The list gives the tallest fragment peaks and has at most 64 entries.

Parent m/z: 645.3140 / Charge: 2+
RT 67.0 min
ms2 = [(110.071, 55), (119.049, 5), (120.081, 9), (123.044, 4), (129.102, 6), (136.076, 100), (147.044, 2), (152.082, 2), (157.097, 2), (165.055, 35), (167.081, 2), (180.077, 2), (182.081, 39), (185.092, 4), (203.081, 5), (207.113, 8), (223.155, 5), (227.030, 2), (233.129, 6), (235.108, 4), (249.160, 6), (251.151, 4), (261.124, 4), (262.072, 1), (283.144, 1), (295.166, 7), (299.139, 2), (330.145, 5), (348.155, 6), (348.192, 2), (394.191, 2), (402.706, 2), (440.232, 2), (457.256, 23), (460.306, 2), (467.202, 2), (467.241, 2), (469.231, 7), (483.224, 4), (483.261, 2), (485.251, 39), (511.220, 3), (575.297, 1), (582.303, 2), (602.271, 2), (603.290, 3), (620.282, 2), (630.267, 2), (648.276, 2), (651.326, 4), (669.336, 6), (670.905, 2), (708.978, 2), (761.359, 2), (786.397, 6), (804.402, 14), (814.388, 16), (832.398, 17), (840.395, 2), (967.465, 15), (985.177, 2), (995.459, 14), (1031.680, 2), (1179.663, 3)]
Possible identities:
- SFLHPSYYLY [confident, 99%]
Molecular formula: C65H84N12O16; Calculated mass: 1288.6128 Da; Backbone bonds with an ion: 8 of 9; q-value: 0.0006; From protein: Ski-like protein (SKIL, P12757); Position in protein: 394-403; Protein's organism: Homo sapiens; Measured neutral mass: 1288.613 Da; Order not shown by the fragments: S1-F2
Fragment ions:
182.08: y1 +Y
295.17: y2 +L
235.11: b2 +SF
348.19: b3 +L
485.25: b4 +H
582.30: b5 +P
669.34: b6 +S
832.40: b7 +Y
995.46: b8 +Y
467.24: b4-18
651.33: b6-18
814.39: b7-18
207.11: a2
457.26: a4
804.40: a7
967.47: a8
157.10: int PS-28
167.08: int PS-18
185.09: int PS
223.16: int LH-28
251.15: int LH
330.15: int PSY-18
348.16: int PSY
511.22: int PSYY
110.07: imm. H
120.08: imm. F
136.08: imm. Y

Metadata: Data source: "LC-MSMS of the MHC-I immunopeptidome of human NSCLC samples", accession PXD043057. The specimen is from Homo sapiens. Recorded for this sample: material: lung tumor tissue; clinical group: non-small cell lung carcinoma; extract: MHC class I immunoprecipitation (W6/32), eluted peptides. These are peptides measured without any protease digest. The instrument in this experiment was orbitrap.